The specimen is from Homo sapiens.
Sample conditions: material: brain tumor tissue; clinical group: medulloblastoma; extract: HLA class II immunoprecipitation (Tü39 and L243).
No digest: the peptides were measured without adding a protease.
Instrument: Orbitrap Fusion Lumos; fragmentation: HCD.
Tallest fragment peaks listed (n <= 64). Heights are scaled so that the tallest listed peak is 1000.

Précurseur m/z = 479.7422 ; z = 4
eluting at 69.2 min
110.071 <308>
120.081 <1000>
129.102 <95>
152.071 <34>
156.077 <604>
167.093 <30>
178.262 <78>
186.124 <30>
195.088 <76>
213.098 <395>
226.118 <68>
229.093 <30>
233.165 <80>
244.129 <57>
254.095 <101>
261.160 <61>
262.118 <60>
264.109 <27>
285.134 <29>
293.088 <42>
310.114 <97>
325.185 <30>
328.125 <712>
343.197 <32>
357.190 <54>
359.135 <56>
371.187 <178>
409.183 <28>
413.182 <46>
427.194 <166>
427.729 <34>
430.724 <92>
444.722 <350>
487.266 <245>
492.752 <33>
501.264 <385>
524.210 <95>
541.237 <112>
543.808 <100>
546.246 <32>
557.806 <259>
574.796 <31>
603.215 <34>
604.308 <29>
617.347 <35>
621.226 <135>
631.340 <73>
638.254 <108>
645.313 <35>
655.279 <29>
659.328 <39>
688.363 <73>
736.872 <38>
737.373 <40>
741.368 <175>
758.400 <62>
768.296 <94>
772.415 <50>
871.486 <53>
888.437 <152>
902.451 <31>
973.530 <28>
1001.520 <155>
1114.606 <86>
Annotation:
m/z 156.077: y1
m/z 213.098: y2
m/z 328.125: y3
m/z 427.194: y4
m/z 541.237: y5
m/z 655.279: y6
m/z 244.129: b2
m/z 343.197: b3
m/z 604.308: b5
m/z 741.368: b6
m/z 371.187: b6²⁺
m/z 888.437: b7
m/z 444.722: b7²⁺
m/z 1001.520: b8
m/z 501.264: b8²⁺
m/z 1114.606: b9
m/z 557.806: b9²⁺
m/z 631.340: b10²⁺
m/z 688.363: b11²⁺
m/z 195.088: y2-H2O
m/z 310.114: y3-H2O
m/z 409.183: y4-H2O
m/z 524.210: y5-NH3
m/z 262.118: y5-H2O²⁺
m/z 638.254: y6-NH3
m/z 226.118: b2-H2O
m/z 325.185: b3-H2O
m/z 492.752: b8-NH3²⁺
m/z 736.872: b12-NH3²⁺
m/z 973.530: a8
m/z 229.093: internal NN
m/z 233.165: internal FI-CO
m/z 261.160: internal FI
m/z 285.134: internal FH
m/z 546.246: internal NFHF
m/z 110.071: H immonium
m/z 120.081: F immonium
m/z 737.373: b12-NH3²⁺ iso1
Hits: {"DKVNFHFILFNNVDGH": "confident, 98%"}
Modified residues: none | Monoisotopic mass: 1914.9377 Da | Backbone bonds with an ion: 13 of 15 | Protein: Ubiquitin carboxyl-terminal hydrolase isozyme L1 (UCHL1, P09936) | Position in protein: 156-171 | Species: Homo sapiens | Order taken from the database: D1-K2, N4-F5